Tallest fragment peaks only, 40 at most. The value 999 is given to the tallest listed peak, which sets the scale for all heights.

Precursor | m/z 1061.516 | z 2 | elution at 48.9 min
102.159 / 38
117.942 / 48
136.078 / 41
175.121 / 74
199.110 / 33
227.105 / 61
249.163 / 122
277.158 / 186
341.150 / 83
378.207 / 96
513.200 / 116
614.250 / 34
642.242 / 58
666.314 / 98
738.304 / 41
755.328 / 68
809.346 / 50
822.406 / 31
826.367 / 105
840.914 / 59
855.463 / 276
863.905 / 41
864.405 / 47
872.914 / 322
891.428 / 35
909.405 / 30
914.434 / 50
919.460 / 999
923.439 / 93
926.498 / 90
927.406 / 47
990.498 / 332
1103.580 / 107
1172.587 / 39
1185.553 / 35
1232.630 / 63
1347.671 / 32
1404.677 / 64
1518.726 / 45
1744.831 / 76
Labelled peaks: 175.12 y1, 666.31 y5, 822.41 y7, 919.46 y8, 990.50 y9, 1103.58 y10, 1232.63 y11, 1404.68 y13, 1518.73 y14, 1744.83 y16, 872.91 y16^2, 923.44 y17^2, 277.16 b2, 378.21 b3, 855.46 y8-CH4SO, 926.50 y9-CH4SO, 840.91 y16-CH4SO^2, 863.91 y16-H2O^2, 864.41 y16-NH3^2, 914.43 y17-H2O^2, 1185.55 b11-H2O, 249.16 a2, 199.11 int. TP, 227.11 int. PE, 341.15 int. PEN, 513.20 int. PENGD, 642.24 int. PENGDE, 136.08 Imm-Y
Interpretation: IYTPENGDELAPGVNM[Oxidation]MVR
Estimated confidence: 0.50
Other contenders: IYTPENGDELAPGVNMM[Oxidation]VR (0.50)
These differ only in where the modification sits.

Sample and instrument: The protein sample was treated with trypsin for digestion. The spectra come from Q Exactive HF-X, and fragmentation was by HCD.